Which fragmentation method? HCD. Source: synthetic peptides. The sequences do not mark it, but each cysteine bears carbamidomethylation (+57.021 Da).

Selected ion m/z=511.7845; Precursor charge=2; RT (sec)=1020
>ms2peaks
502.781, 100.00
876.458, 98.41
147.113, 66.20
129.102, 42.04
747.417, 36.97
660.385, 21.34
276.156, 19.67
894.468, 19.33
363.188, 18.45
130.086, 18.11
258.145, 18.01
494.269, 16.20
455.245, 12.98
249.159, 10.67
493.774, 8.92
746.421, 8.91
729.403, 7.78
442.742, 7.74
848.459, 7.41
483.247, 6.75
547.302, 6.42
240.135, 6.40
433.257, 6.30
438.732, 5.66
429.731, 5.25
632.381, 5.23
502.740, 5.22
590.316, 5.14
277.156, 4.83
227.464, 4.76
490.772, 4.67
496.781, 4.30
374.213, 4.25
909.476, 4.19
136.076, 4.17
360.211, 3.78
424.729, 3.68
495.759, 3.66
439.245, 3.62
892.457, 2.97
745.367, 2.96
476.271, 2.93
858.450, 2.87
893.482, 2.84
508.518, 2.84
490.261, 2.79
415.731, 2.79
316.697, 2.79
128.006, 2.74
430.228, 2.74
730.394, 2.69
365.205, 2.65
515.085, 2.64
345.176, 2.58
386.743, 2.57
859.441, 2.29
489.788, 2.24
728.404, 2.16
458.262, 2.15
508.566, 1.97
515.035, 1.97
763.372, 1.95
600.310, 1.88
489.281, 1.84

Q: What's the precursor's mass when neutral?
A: 1021.554 Da, i.e. (m/z − 1.00728) × 2.

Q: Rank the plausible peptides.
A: LYRNLSEK [99%]

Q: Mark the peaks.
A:
y(1)-H2O+	129.10
y(1)-NH3+	130.09
Imm-Y	136.08
y(1)+	147.11
a(2)+	249.16
y(2)-H2O+	258.15
y(2)+	276.16
b(2)+	277.16
y(3)-H2O+	345.18
y(3)+	363.19
b(6)-H2O++	365.21
b(6)++	374.21
b(7)-H2O++	429.73
b(3)+	433.26
b(7)++	438.73
y(7)++	455.25
y(4)-H2O+	458.26
y(4)+	476.27
precursor-H2O++	502.78
b(4)+	547.30
y(5)+	590.32
b(5)+	660.39
y(6)-H2O+	728.40
b(6)-H2O+	729.40
b(6)-NH3+	730.39
y(6)+	746.42
b(6)+	747.42
a(7)+	848.46
b(7)-H2O+	858.45
b(7)-NH3+	859.44
b(7)+	876.46
y(7)-NH3+	892.46
y(7)+	909.48

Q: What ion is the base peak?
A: The identity of the m/z 502.781 peak is precursor-H2O++: the whole peptide after loss of water.